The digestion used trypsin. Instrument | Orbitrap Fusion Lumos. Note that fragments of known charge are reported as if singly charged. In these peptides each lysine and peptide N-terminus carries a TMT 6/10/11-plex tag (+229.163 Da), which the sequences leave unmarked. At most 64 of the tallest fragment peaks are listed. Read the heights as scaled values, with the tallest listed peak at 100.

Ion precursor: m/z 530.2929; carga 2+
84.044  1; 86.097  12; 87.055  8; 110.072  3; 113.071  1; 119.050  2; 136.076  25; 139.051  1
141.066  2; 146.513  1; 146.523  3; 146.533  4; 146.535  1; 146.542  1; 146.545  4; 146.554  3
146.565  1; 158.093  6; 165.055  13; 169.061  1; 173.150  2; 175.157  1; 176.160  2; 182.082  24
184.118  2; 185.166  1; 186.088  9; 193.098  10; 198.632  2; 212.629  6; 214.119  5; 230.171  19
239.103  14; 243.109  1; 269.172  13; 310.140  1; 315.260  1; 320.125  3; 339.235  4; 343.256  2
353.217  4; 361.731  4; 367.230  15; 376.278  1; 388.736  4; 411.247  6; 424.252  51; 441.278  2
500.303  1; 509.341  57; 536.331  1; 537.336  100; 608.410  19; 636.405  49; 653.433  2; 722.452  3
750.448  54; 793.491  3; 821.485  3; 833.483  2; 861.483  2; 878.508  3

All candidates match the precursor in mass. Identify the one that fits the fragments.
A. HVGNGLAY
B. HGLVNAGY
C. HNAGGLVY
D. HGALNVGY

(B)
Ion matches (b and y): 3 for A, 11 for B, 3 for C and 7 for D.

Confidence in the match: secure
Peak identities: y1 at 182.082, y2 at 239.103, y3 at 310.140, b1 at 367.230, b2 at 424.252, b3 at 537.336, b4 at 636.405, b5 at 750.448, b6 at 821.485, b6 2+ at 411.247, b7 at 878.508, b7-NH3 at 861.483, a1 at 339.235, a3 at 509.341, a4 at 608.410, a5 at 722.452, a6 at 793.491, internal NA-CO at 158.093, internal NA at 186.088, internal VN at 214.119, internal NAG at 243.109, imm. L/I at 86.097, imm. N at 87.055, imm. H at 110.072, imm. Y at 136.076, whole tag at 230.171